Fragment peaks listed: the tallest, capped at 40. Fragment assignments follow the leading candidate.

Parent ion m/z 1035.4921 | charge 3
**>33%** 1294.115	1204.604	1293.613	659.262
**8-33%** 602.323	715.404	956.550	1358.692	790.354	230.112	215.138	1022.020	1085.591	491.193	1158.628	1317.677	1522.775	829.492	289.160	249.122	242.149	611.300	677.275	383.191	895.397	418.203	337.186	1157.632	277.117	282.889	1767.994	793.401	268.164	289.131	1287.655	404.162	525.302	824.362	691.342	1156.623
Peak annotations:
- y2, 289.160
- y3, 418.203
- y5, 602.323
- y6, 715.404
- y8, 956.550
- y9, 1085.591
- y10, 1156.623
- y10 iso1, 1157.632
- y10 iso2, 1158.628
- y11, 1287.655
- y12, 1358.692
Best match: M[Oxidation]STSKSNMSDLGQSLYAMAEQLIALENR
Confidence in the match: uncertain, 55%
Also possible: MSTSKSNM[Oxidation]SDLGQSLYAMAEQLIALENR (outside chance, 35%)
The doubt is over which residue is modified.
Source protein: Complement C1q-like protein 4 (LOC115590163, A0A671VUP3) | Protein positions: 1-28 | Organism: Sparus aurata | Observed mass: 3103.454 Da

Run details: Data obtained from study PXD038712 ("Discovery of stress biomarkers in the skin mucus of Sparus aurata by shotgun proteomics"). Source species: Sparus aurata. Conditions of this sample: material: skin mucus; treatment: hypoxia. The peptides come from proteins digested with trypsin. The mass spectrometer was Q Exactive.